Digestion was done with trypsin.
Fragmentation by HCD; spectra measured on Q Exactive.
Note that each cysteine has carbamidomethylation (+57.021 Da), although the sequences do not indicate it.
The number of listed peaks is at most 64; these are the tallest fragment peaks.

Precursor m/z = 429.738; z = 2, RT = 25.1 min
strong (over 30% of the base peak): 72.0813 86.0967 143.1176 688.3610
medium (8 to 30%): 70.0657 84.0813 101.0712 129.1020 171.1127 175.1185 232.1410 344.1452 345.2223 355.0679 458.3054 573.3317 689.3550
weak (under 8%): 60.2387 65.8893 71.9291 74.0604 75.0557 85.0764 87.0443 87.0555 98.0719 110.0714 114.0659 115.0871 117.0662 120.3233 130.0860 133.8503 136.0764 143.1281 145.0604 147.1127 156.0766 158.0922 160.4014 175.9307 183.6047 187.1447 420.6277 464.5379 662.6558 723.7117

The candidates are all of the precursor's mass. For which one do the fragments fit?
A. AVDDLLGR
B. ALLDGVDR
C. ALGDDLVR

A - AVDDLLGR. Series b and y, matched ions: 7 for A, 1 for B and 1 for C.

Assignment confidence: 0.99
Interpreted peaks:
* 143.1176 = a2
* 72.0813 = V immonium
* 688.3610 = y6
* 86.0967 = L/I immonium
* 171.1127 = b2
* 458.3054 = y4
* 175.1185 = y1
* 573.3317 = y5
* 344.1452 = internal DDL
* 345.2223 = y3
* 232.1410 = y2
* 158.0922 = y1-NH3